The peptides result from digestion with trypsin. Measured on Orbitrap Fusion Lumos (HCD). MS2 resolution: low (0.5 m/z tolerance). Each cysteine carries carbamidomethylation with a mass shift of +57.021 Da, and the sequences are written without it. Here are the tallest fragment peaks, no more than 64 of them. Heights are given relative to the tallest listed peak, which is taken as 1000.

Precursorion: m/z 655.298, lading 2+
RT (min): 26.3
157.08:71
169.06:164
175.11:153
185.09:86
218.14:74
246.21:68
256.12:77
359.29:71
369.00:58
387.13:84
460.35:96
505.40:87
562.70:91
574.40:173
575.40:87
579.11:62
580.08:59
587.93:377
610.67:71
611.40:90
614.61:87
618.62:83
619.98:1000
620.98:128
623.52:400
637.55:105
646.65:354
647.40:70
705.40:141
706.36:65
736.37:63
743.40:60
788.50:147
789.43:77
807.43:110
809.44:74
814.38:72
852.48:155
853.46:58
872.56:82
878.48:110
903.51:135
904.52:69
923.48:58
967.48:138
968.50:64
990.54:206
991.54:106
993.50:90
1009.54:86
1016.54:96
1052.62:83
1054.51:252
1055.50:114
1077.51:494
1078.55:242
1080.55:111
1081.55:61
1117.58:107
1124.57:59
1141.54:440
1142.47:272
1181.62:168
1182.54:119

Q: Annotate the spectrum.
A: 175.11 y1; 246.21 y2; 359.29 y3; 460.35 y4; 574.40 y5; 705.40 y6; 852.48 y7; 967.48 y8; 1054.51 y9; 1141.54 y10; 619.98 y11 2+; 169.06 b2; 256.12 b3; 736.37 b7; 157.08 y1-H2O; 1124.57 y10-NH3; 1117.58 b11-H2O; 923.48 a9; 646.65 parent-H2O 2+; 575.40 y5 M+1; 706.36 y6 M+1; 853.46 y7 M+1; 968.50 y8 M+1; 1055.50 y9 M+1; 1142.47 y10 M+1

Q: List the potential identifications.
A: APSSDM(+15.99)MNTLAR
Estimated probability: 95%
Could also be: none